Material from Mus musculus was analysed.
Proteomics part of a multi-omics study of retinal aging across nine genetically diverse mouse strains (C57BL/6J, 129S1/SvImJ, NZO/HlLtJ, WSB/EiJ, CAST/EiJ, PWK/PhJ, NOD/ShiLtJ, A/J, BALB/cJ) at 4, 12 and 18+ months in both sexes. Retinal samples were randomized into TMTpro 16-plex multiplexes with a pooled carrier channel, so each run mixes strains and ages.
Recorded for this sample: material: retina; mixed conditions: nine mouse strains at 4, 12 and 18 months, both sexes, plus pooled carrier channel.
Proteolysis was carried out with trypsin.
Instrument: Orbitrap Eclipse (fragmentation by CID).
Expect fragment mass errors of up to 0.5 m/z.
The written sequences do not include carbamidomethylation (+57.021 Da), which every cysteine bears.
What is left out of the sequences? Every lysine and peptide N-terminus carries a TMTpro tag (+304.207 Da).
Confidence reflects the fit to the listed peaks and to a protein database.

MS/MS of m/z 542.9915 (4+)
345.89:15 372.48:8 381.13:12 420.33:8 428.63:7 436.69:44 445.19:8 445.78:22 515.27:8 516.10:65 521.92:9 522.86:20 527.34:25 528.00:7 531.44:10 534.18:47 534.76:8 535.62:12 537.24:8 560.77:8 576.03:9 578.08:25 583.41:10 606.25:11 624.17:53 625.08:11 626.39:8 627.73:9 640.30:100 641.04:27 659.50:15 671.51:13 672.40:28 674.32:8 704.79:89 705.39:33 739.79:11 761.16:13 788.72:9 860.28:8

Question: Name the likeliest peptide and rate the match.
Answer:
1. DRDSEATAEEHSDCSR | high, 98%

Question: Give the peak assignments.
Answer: 537.24: y4, 624.17: y5, 761.16: y6, 739.79: y13²⁺, 420.33: b1, 576.03: b8²⁺, 640.30: b9²⁺, 704.79: b10²⁺, 516.10: b11³⁺, 606.25: y5-H2O, 674.32: b3-NH3, 625.08: y5 iso1

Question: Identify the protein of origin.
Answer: Centrosomal protein of 97 kDa (Cep97, Q9CZ62), residues 737 to 752.